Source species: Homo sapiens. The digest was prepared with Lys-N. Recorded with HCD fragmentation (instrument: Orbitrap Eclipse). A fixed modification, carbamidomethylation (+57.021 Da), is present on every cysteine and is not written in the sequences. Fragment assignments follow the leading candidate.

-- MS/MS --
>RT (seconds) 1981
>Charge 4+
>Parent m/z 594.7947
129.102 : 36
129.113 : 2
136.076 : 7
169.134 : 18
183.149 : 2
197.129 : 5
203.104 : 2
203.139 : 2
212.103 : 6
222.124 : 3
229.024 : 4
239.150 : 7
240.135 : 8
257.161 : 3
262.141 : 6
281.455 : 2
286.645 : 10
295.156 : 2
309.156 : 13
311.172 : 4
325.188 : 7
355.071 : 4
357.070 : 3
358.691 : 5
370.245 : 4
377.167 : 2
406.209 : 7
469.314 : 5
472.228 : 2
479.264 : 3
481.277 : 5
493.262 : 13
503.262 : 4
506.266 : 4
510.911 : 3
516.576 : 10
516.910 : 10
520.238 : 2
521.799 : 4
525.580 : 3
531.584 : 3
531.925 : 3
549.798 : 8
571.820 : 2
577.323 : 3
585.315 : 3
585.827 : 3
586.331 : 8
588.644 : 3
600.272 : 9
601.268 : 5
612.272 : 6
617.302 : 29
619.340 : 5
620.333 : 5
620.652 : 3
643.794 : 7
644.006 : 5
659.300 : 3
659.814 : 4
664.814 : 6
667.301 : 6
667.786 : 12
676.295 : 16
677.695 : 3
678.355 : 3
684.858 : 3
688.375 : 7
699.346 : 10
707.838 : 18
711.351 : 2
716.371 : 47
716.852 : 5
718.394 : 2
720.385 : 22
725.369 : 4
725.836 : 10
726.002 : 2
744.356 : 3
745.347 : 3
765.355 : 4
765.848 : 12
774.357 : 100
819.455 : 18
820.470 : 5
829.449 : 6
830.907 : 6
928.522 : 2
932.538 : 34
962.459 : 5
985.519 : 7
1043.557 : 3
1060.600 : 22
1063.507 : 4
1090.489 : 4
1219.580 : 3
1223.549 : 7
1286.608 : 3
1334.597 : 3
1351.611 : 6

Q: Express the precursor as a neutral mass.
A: 2375.150 Da, obtained as 4 × (m/z − 1.00728).

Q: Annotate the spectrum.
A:
262.141: y2
377.167: y3
962.459: y8
1063.507: y9
1223.549: y10
612.272: y10 2+
1351.611: y11
676.295: y11 2+
725.836: y12 2+
774.357: y13 2+
516.576: y13 3+
830.907: y14 2+
406.209: b3
503.262: b4
617.302: b5
309.156: b5 2+
716.371: b6
358.691: b6 2+
829.449: b7
577.323: b10 2+
667.301: y11-H2O 2+
667.786: y11-NH3 2+
765.355: y13-H2O 2+
765.848: y13-NH3 2+
600.272: b5-NH3
699.346: b6-NH3
688.375: a6
169.134: internal PV-CO
197.129: internal PV
212.103: internal NP
311.172: internal PNV
325.188: internal PVQ
129.113: imm R
136.076: imm Y
516.910: y13 3+ M+1

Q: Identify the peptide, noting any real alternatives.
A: KYNPNVLPVQCTGKRDEDKD
Chance of being right: 99%
Could also be: none
Another precursor seems to contribute: KQLVTITTRE (2+), giving b2 257.161, b3 370.245, b4 469.314, y5 619.340, y6 720.385, y7 819.455, y8 932.538, y9 1060.600